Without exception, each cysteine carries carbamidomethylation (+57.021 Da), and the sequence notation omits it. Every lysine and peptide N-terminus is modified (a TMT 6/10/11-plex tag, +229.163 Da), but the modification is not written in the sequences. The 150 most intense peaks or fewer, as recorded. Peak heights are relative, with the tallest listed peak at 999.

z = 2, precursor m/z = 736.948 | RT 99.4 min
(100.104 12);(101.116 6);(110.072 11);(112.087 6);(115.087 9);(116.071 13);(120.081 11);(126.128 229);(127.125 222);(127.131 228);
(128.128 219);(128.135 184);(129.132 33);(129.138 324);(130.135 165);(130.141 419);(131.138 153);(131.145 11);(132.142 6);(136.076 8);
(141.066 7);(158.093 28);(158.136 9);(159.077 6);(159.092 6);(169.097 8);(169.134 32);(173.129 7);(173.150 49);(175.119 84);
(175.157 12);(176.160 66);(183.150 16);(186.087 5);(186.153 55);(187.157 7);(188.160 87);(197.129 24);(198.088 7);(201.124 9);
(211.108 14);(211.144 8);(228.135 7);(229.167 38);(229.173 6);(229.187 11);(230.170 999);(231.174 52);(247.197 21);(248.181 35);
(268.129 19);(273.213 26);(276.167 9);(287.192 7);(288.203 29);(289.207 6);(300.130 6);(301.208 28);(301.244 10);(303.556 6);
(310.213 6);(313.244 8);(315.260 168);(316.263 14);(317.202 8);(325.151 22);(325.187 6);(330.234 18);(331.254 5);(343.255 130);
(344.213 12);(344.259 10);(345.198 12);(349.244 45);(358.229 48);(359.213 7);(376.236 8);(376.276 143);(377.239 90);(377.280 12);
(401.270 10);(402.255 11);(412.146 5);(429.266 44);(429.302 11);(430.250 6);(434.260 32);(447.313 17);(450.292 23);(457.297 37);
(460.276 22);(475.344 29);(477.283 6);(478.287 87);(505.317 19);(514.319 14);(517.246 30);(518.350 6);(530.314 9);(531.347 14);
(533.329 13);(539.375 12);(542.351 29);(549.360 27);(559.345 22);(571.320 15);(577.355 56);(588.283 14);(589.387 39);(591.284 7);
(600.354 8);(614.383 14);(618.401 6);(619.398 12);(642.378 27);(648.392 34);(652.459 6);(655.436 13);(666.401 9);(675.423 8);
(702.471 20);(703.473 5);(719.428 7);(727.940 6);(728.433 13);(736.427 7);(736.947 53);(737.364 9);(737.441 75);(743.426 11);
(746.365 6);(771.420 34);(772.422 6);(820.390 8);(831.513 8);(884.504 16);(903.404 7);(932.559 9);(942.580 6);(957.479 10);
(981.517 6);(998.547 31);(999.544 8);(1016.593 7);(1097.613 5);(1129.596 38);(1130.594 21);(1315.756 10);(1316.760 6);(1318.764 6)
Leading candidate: LNGQEINVK 0.99
PTMs: only the fixed ones | Theoretical neutral mass: 1471.8764 Da | Explained intensity: 67% | Bond coverage: 8 of 8 | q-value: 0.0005 | Observed mass: 1471.881 Da | Residues whose order the peaks leave open: none
What each peak is: tag ion (230.17), reporter ion (130.14), reporter ion (129.14), reporter ion (126.13), reporter ion (127.13), reporter ion (127.13), reporter ion (128.13), reporter ion (128.14), a1 (315.26), reporter ion (130.14), reporter ion (131.14), y1 (376.28), b1 (343.26), precursor++ (736.95), tag ion iso1 (231.17), y3 (589.39), b2 (457.30), b5 (771.42), reporter ion (129.13), b7 (998.55), y2 (475.34), b4 (642.38), y4 (702.47), b6 (884.50), a1 iso1 (316.26), b3 (514.32), a4 (614.38), precursor-NH3++ (728.43), y1 iso1 (377.28), a2 (429.30), a5 (743.43), reporter ion (131.15), b1 iso1 (344.26), b7 iso1 (999.54), y5 (831.51), y7 (1016.59), b5 iso1 (772.42), precursor-H2O++ (727.94), reporter ion iso1 (132.14), int(NGQ) (300.13), b7-NH3 (981.52), y4 iso1 (703.47), b8 (1097.61)

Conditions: Digestion enzyme: trypsin. Fragment spectra were generated by HCD and measured on Q Exactive HF.